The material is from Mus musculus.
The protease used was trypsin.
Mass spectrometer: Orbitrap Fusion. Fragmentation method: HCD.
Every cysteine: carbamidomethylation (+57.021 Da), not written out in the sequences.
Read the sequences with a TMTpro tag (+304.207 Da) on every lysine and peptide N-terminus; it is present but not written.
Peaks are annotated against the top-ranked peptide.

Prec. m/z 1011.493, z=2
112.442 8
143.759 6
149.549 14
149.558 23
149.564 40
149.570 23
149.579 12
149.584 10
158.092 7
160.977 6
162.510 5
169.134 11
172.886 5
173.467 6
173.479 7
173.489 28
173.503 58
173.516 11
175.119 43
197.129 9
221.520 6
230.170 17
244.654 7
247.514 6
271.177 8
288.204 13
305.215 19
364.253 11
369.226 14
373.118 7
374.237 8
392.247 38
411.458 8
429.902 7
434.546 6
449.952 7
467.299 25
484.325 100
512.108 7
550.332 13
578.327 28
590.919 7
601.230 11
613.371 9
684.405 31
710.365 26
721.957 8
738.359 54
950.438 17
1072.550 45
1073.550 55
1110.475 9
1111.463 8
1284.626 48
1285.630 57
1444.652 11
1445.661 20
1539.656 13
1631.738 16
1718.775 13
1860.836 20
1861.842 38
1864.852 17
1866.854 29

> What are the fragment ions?
158.092 (y1-NH3); 169.134 (internal-PV-CO); 175.119 (y1); 197.129 (internal-PV); 271.177 (y2-NH3); 288.204 (y2); 305.215 (intact tag); 364.253 (a1); 373.118 (internal-CPD); 392.247 (b1); 467.299 (y4-NH3); 484.325 (y4); 550.332 (a2); 578.327 (b2); 601.230 (internal-PDCVE); 613.371 (y5); 684.405 (y6); 710.365 (a3); 738.359 (b3); 950.438 (b5); 1072.550 (y9); 1073.550 (y9 13C); 1110.475 (b6); 1284.626 (y11); 1285.630 (y11 13C); 1444.652 (y12)

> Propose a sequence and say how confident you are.
SWCPDCVEAEPVIR (99%)